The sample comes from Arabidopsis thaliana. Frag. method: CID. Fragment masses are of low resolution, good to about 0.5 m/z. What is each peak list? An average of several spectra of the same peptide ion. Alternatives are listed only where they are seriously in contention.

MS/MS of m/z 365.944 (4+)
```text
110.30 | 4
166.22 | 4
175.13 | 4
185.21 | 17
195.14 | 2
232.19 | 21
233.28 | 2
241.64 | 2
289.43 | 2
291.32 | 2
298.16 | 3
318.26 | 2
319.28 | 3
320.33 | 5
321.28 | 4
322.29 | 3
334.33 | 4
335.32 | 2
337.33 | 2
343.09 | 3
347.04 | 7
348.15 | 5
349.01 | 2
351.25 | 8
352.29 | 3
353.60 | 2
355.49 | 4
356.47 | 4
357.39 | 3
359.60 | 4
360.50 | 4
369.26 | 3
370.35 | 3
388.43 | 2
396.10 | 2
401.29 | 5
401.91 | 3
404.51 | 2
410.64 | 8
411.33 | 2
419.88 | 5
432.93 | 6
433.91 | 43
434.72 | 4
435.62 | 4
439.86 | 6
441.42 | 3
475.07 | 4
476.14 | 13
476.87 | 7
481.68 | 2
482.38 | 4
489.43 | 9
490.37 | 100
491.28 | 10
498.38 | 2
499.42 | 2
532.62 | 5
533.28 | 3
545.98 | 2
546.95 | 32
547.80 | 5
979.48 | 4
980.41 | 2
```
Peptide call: [+144.1021]-FREC[+57.0215]ELIHGR
Probability correct: 99%
Monoisotopic mass: 1459.7476 Da
Labelled peaks:
```text
110.30 | 4 [unassigned]
166.22 | 4 [unassigned]
175.13 | 4 [y1]
185.21 | 17 [y3++]
195.14 | 2 [unassigned]
232.19 | 21 [y2]
233.28 | 2 [unassigned]
241.64 | 2 [unassigned]
289.43 | 2 [unassigned]
291.32 | 2 [unassigned]
298.16 | 3 [y5++]
318.26 | 2 [unassigned]
319.28 | 3 [unassigned]
320.33 | 5 [unassigned]
321.28 | 4 [unassigned]
322.29 | 3 [unassigned]
334.33 | 4 [unassigned]
335.32 | 2 [unassigned]
337.33 | 2 [unassigned]
343.09 | 3 [unassigned]
347.04 | 7 [unassigned]
348.15 | 5 [unassigned]
349.01 | 2 [unassigned]
351.25 | 8 [unassigned]
352.29 | 3 [unassigned]
353.60 | 2 [unassigned]
355.49 | 4 [unassigned]
356.47 | 4 [unassigned]
357.39 | 3 [unassigned]
359.60 | 4 [unassigned]
360.50 | 4 [unassigned]
369.26 | 3 [unassigned]
370.35 | 3 [unassigned]
388.43 | 2 [unassigned]
396.10 | 2 [unassigned]
401.29 | 5 [unassigned]
401.91 | 3 [unassigned]
404.51 | 2 [unassigned]
410.64 | 8 [b8+++]
411.33 | 2 [unassigned]
419.88 | 5 [unassigned]
432.93 | 6 [unassigned]
433.91 | 43 [b5++]
434.72 | 4 [unassigned]
435.62 | 4 [unassigned]
439.86 | 6 [unassigned]
441.42 | 3 [unassigned]
475.07 | 4 [unassigned]
476.14 | 13 [unassigned]
476.87 | 7 [unassigned]
481.68 | 2 [unassigned]
482.38 | 4 [y4]
489.43 | 9 [unassigned]
490.37 | 100 [b6++]
491.28 | 10 [unassigned]
498.38 | 2 [unassigned]
499.42 | 2 [unassigned]
532.62 | 5 [unassigned]
533.28 | 3 [unassigned]
545.98 | 2 [unassigned]
546.95 | 32 [b7++]
547.80 | 5 [unassigned]
979.48 | 4 [b6]
980.41 | 2 [b6 isotope]
```